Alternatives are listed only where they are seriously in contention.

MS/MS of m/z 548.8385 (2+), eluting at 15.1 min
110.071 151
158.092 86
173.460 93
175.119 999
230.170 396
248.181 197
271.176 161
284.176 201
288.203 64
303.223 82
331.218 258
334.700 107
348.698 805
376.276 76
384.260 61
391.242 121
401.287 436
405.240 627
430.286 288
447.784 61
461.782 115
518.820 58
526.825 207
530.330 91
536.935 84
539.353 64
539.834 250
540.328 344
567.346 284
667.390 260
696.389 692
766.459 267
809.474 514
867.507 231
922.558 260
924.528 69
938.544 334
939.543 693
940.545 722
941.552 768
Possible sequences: {"[TMT6plex]-TVHELIR": "99%"}
Molecular formula: C46[13C]4H86N13[15N]O13
Theoretical neutral mass: 1095.6603 Da
Protein's organism: Homo sapiens
Peak annotations:
175.119	y1
288.203	y2
401.287	y3
530.330	y4
667.390	y5
766.459	y6
331.218	b1
430.286	b2
567.346	b3
696.389	b4
348.698	b4++
809.474	b5
405.240	b5++
922.558	b6
461.782	b6++
158.092	y1-NH3
271.176	y2-NH3
384.260	y3-NH3
303.223	a1
539.353	a3
539.834	p-H2O++
540.328	p-NH3++
110.071	imm. H
230.170	intact tag

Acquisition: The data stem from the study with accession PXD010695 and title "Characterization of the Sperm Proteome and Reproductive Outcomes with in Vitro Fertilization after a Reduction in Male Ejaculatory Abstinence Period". This sample is of Homo sapiens origin. Sample details: material: sperm from semen; clinical group: normal. Peptides were produced with trypsin as the protease. Note that the data were acquired on Orbitrap Fusion with HCD fragmentation.